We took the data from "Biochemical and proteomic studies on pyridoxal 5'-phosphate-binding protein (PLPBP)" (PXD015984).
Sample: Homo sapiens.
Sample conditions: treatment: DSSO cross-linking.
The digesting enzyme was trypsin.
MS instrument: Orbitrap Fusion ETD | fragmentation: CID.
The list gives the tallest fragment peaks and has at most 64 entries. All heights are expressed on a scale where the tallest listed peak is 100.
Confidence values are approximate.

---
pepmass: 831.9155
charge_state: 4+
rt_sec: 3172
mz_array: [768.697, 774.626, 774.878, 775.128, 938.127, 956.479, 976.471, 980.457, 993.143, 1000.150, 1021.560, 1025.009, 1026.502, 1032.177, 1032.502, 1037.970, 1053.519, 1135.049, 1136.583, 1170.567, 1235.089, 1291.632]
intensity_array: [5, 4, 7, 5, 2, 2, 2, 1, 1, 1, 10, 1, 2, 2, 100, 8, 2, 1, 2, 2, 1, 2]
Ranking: {"TKPADMVIEAYGHGQRTFGEN[Deamidated]YVQELLEK": 0.75, "TKPADMVIEAYGHGQ[Deamidated]RTFGENYVQELLEK": 0.05, "TKPADMVIEAYGHGQRTFGENYVQ[Deamidated]ELLEK": 0.05}
Species: Homo sapiens; Precursor neutral mass: 3323.633 Da
Ions assigned for the leading candidate: 1021.560 = y8, 1136.583 = y9 +N[Deamidated], 956.479 = y16 2+, 1025.009 = y17 2+ +H, 1053.519 = y18 2+ +G, 1135.049 = y19 2+ +Y, 1170.567 = y20 2+ +A, 1235.089 = y21 2+ +E, 1291.632 = y22 2+ +I, 938.127 = y24 3+ +MV, 976.471 = y25 3+ +D, 1000.150 = y26 3+ +A, 1032.502 = y27 3+ +P, 774.626 = y27 4+, 768.697 = b21 3+, 774.878 = y27 4+ iso1, 775.128 = y27 4+ iso2